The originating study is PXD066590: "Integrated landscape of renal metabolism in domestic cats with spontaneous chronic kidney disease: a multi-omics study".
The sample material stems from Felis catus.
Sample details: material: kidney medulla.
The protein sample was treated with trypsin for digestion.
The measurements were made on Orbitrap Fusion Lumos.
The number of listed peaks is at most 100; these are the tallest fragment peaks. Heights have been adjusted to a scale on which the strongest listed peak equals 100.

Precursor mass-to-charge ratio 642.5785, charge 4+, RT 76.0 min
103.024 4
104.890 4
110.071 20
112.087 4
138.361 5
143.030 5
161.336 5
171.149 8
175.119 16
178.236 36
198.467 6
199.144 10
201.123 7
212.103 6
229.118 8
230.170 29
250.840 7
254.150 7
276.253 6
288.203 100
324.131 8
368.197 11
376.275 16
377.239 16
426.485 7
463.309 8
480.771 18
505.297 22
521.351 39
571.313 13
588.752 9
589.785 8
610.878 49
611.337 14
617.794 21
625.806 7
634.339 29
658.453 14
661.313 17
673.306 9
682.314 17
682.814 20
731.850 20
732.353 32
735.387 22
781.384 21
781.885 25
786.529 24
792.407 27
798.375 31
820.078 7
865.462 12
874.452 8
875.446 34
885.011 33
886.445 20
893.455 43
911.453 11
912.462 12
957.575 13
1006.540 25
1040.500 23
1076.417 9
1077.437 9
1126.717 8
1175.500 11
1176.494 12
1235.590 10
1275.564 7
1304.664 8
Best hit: (tmt)-FQETGTIVVEGHELHEEDIR
Est. probability: 0.99
Mods: a TMT 6/10/11-plex tag on the N-terminus | Formula: C109[13C]4H176N29[15N]O38 | Precursor error: -0.7 ppm | Cleavages seen: 16 of 19 | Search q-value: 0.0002 | Protein: isoleucine--tRNA ligase (IARS1, A0ABI7X2A0) | Observed mass: 2566.285 Da | Stretches of unproven order: G11-H12, E16-D18
Peaks accounted for: imm(H) (110.071), imm(R-NH3) (112.087), VV-CO internal (171.149), y1 (175.119), VV internal (199.144), VE-CO internal (201.123), VE internal (229.118), tag ion (230.170), y2 (288.203), EGH internal (324.131), b1 (377.239), b2 (505.297), y10 2+ (617.794), b3 (634.339), y5 (661.313), y11-H2O 2+ (673.306), y11 2+ (682.314), y11 2+ isotope (682.814), y12 2+ (731.850), y12 2+ isotope (732.353), b4 (735.387), y13 2+ (781.384), y13 2+ isotope (781.885), b5 (792.407), y6 (798.375), a6 (865.462), b6-H2O (875.446), b6 (893.455), y7 (911.453), y7 isotope (912.462), b7 (1006.540), y8 (1040.500)